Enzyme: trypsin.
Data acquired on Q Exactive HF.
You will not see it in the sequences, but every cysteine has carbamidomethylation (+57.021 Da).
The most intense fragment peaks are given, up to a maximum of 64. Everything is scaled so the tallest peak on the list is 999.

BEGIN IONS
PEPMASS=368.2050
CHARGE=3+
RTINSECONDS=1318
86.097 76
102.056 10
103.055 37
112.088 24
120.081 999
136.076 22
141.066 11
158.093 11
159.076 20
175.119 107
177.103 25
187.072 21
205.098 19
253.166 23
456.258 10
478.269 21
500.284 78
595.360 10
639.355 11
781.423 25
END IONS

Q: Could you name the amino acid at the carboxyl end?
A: R, that is, arginine.

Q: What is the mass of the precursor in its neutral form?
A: Using (m/z − 1.00728) × 3, the mass is 1101.593 Da.

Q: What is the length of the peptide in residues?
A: Residue count: 9.

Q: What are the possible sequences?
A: FGEIRPVER
Reliability: high

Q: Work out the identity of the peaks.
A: {"175.119": "y1", "500.284": "y4", "478.269": "y8^2", "205.098": "b2", "158.093": "y1-NH3", "639.355": "y5-NH3", "781.423": "b7-H2O", "177.103": "a2", "159.076": "GE-CO internal", "187.072": "GE internal", "456.258": "GEIR internal", "86.097": "immonium L/I", "102.056": "immonium E", "112.088": "immonium R-NH3", "120.081": "immonium F"}

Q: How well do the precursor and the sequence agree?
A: The error is +0.1 ppm, given a calculated m/z of 368.2050.

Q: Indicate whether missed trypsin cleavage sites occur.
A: No site was missed.

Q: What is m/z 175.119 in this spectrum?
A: You are looking at y1 at m/z 175.119, which corresponds to the last residue (R), charge 1+.